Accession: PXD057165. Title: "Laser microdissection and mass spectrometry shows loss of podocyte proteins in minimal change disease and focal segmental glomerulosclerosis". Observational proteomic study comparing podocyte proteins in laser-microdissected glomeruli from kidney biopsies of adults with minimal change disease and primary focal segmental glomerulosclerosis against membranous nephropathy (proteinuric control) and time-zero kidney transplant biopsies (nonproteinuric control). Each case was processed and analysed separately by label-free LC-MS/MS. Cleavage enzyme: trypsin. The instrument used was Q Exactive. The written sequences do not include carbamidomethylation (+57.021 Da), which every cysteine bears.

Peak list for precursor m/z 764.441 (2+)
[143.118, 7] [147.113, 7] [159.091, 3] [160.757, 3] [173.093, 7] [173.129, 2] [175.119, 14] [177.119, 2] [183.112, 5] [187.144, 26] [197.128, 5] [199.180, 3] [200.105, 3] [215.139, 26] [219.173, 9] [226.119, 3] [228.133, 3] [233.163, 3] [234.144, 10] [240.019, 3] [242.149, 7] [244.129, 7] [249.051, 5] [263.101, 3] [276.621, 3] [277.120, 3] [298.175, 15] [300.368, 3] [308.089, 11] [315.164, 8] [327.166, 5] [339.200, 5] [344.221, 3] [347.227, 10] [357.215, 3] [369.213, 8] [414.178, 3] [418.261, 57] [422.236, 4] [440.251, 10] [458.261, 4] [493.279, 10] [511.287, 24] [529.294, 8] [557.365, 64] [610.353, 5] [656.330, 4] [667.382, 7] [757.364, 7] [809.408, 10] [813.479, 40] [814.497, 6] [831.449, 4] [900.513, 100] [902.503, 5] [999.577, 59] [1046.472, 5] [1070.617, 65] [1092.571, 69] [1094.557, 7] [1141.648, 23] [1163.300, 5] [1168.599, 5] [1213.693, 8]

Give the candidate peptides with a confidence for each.
TLTAAAVSGAQPILSK
Chance of being right: 99%

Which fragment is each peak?
y(9) = 900.51; y(11) = 1070.62; y(5) = 557.37; y(10) = 999.58; y(8) = 813.48; b(2) = 215.14; a(2) = 187.14; b(6)-H2O = 511.29; y(12) = 1141.65; b(3)-H2O = 298.18; y(2) = 234.14; y(3) = 347.23; b(5)-H2O = 440.25; b(4)-H2O = 369.21; internal-TAAA = 315.16; b(6) = 529.29; y(1) = 147.11; internal-AAV = 242.15; internal-TA = 173.09; internal-TAA = 244.13; internal-QPI = 339.20; b(2)-H2O = 197.13; b(7)-H2O = 610.35; b(5) = 458.26; internal-LTAA = 357.22; internal-QP = 226.12

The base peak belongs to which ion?
The annotation at m/z 900.513 is y(9), which stands for the last 9 residues (SGAQPILSK), charge 1+.

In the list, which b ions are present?
b2, b5 and b6.

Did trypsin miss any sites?
None.